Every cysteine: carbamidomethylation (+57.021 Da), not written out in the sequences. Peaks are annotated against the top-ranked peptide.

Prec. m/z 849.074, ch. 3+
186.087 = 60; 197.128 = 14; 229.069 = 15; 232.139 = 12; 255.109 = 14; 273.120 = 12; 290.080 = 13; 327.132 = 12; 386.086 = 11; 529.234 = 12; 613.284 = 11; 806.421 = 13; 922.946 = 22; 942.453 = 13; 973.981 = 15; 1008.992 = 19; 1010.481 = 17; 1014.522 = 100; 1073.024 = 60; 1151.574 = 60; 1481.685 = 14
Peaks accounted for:
232.139,y2+ +GR
1014.522,y9+
1151.574,y10+ +H
922.946,y16++
1008.992,y18++ +AT
1073.024,y20++ +GA
186.087,b2+ +NA
273.120,b3+ +S
529.234,b6+ +QGA
255.109,b3-H2O+
Candidate: NASQGAATSLYCAVHPEVQELSGR
Conf.: 0.90
Molecular formula: C106H169N33O38S; Calculated mass: 2544.2027 Da; Share of listed intensity explained: 72%; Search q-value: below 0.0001; Measured neutral mass: 2544.200 Da

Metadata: This sample is of Caenorhabditis elegans origin. The study asks how C. elegans encodes a learned salt concentration, and seeks neuronal targets of the kinase PKC-1. Neuron-specific proteins were biotinylated by pan-neuronal TurboID and enriched with streptavidin. Total and phosphopeptide profiles were then compared between pkc-1 loss-of-function mutants and worms expressing gain-of-function pkc-1 pan-neuronally, in triplicate. Young adult worms sonicated in PTS buffer; biotinylated proteins enriched on streptavidin agarose; reduced, alkylated, trypsin digested, detergent removed, C18 desalted. Experimental condition: material: whole animals, neuronal proteins labelled by TurboID; genotype: pan-neuronal pkc-1(A160E) gain of function; pan-neuronal TurboID; time: young adult; extract: streptavidin-enriched proteins, total peptides. The digest was prepared with trypsin. Spectra were recorded on Q Exactive HF using HCD fragmentation.